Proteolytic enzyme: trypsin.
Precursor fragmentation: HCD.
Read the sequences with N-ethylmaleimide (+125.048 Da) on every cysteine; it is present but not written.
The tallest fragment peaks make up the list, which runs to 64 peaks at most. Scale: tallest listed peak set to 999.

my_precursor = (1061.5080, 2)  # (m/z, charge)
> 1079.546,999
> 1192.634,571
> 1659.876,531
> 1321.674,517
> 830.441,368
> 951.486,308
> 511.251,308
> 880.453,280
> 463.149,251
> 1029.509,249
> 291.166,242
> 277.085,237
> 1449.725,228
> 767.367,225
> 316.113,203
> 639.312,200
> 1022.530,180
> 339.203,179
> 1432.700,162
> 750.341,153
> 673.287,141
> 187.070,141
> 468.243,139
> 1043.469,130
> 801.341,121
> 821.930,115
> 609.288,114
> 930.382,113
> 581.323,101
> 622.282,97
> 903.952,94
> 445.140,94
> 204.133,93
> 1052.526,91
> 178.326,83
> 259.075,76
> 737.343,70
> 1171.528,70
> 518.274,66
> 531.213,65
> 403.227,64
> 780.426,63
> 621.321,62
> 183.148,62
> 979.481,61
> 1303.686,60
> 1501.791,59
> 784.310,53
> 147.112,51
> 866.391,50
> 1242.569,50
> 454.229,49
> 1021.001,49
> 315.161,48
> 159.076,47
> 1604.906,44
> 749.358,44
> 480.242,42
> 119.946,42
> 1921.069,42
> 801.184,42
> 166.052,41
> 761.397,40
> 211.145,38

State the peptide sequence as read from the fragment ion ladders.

Precursor m/z 1061.5080, charge 2+, neutral mass 2121.001 Da.

The y series goes from the C-terminus, and its starting value is water plus a proton (19.018):
y1 147.112: +128.094 = K
y2 204.133: +57.021 = G
y3 291.166: +87.033 = S
y4 454.229: +163.063 = Y
y5 511.251: +57.022 = G
y6 639.312: +128.061 = Q
y7 767.367: +128.055 = Q
y8 880.453: +113.086 = L/I
y9 951.486: +71.033 = A
y10 1022.530: +71.044 = A
y11 1079.546: +57.016 = G
y12 1192.634: +113.088 = L/I
y13 1321.674: +129.040 = E
y14 1449.725: +128.051 = Q
y16 1659.876: +210.151 = a gap, perhaps L/I + P
From the last y ion to the whole peptide (MH+): 462.13 = an unread stretch

In the b series, reading runs from the N-terminus and begins at a proton (1.007):
b 187.070: +186.063 = a gap, perhaps W, or A + D, or E + G
b 316.113: +129.043 = E
b 463.149: +147.036 = M(+15.99)
b 673.287: +210.138 = a gap, perhaps L/I + P
b 801.341: +128.054 = Q
b 930.382: +129.041 = E
b 1043.469: +113.087 = L/I
b 1171.528: +128.059 = a gap, perhaps Q, or A + G
b 1242.569: +71.041 = A

Putting the steps together: {186.063}EM(ox){210.138}QELGAALQQGYSGK. This is not a full sequence. Leu and Ile weigh the same, so both are written L.

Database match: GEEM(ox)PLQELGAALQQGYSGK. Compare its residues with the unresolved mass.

GE weighs 186.064, for the gap of 186.063.
PL weighs 210.137, for the gap of 210.138.
Calculated mass 2121.005 Da; observed 2121.001 Da.

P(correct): 0.99
Fragment annotation: 147.11 (y(1)), 159.08 (a(2)), 183.15 (PL-CO internal), 187.07 (b(2)), 204.13 (y(2)), 211.15 (PL internal), 259.08 (EM(ox)-H2O internal), 277.09 (EM(ox) internal), 291.17 (y(3)), 316.11 (b(3)), 339.20 (PLQ internal), 445.14 (b(4)-H2O), 454.23 (y(4)), 463.15 (b(4)), 468.24 (PLQE internal), 511.25 (y(5)), 609.29 (b(6)-CH4SO), 622.28 (y(6)-NH3), 639.31 (y(6)), 673.29 (b(6)), 737.34 (b(7)-CH4SO), 749.36 (y(7)-H2O), 750.34 (y(7)-NH3), 767.37 (y(7)), 784.31 (b(7)-NH3), 801.34 (b(7)), 821.93 (y(16)-NH3²⁺), 830.44 (y(16)²⁺), 866.39 (b(8)-CH4SO), 880.45 (y(8)), 903.95 (y(17)²⁺), 930.38 (b(8)), 951.49 (y(9)), 1022.53 (y(10)), 1029.51 (precursor-CH4SO²⁺), 1043.47 (b(9)), 1079.55 (y(11)), 1171.53 (b(11)), 1192.63 (y(12)), 1242.57 (b(12)), 1321.67 (y(13)), 1432.70 (y(14)-NH3), 1449.73 (y(14)), 1659.88 (y(16))